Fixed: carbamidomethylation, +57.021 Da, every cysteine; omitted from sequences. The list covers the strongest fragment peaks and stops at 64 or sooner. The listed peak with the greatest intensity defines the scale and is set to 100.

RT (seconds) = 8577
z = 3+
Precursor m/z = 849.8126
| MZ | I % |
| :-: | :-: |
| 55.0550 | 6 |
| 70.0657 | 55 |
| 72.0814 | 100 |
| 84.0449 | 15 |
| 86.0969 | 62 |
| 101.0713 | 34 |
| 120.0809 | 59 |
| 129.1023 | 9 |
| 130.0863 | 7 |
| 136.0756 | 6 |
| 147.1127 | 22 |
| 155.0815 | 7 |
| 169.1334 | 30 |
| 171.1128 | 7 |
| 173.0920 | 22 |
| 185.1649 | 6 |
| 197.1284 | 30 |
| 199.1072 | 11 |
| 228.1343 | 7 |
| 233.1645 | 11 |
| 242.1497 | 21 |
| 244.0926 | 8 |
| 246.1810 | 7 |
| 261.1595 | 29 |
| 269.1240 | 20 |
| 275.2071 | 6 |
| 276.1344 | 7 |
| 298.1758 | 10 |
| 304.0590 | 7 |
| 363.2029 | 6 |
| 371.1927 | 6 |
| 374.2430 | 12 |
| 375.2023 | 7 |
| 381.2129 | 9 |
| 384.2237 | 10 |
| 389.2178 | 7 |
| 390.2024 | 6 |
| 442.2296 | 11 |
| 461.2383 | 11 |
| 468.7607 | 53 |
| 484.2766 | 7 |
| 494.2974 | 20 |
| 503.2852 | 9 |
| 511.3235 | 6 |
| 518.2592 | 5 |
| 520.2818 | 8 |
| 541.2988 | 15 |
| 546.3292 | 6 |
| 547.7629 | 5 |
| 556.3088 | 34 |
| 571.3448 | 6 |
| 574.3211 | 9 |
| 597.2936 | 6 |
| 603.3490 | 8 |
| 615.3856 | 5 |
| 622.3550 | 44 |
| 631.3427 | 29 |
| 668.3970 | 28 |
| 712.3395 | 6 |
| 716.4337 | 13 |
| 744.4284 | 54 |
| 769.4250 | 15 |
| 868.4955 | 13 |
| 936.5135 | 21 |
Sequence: IFLEAGLPPSVIQFVPGNPPEVVK (confidence 0.90)
PTMs: none; Calculated mass: 2546.4148 Da; Error: +0.4 ppm; Backbone bonds with an ion: 11 of 23; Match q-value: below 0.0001; Protein: Multifunctional fusion protein (CNAG_05602, J9W469); Protein positions: 231-254; Taxon: Cryptococcus neoformans; Observed mass: 2546.416 Da; Order not fixed by the main ion series: I1-F2, P8-V15, P16-N18, P20-V22
Peaks accounted for: 147.11 y(1), 246.18 y(2), 571.34 y(5), 668.40 y(6), 936.51 y(9), 468.76 y(9)(2+), 261.16 b(2), 374.24 b(3), 503.29 b(4), 574.32 b(5), 631.34 b(6), 744.43 b(7), 129.10 y(1)-H2O, 130.09 y(1)-NH3, 556.31 b(5)-H2O, 233.16 a(2), 546.33 a(5), 603.35 a(6), 716.43 a(7), 155.08 internal-PG, 169.13 internal-VP-CO, 171.11 internal-GL, 197.13 internal-VP, 242.15 internal-IQ, 269.12 internal-PGN, 276.13 internal-QF, 371.19 internal-LEAG, 375.20 internal-QFV, 381.21 internal-PPSV, 389.22 internal-IQF, 390.20 internal-FLE, 461.24 internal-FLEA, 494.30 internal-PPSVI, 622.36 internal-PPSVIQ, 70.07 Imm-P, 72.08 Imm-V, 84.04 Imm-E-H2O, 86.10 Imm-L/I, 101.07 Imm-Q, 120.08 Imm-F

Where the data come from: organism=Cryptococcus neoformans VNI. Sample conditions: strain: clinical isolate 2807 (VNI); material: cytoplasmic protein extract of yeast cells; medium: minimal medium. Enzyme: trypsin. Measurements were performed with Q Exactive HF as the instrument.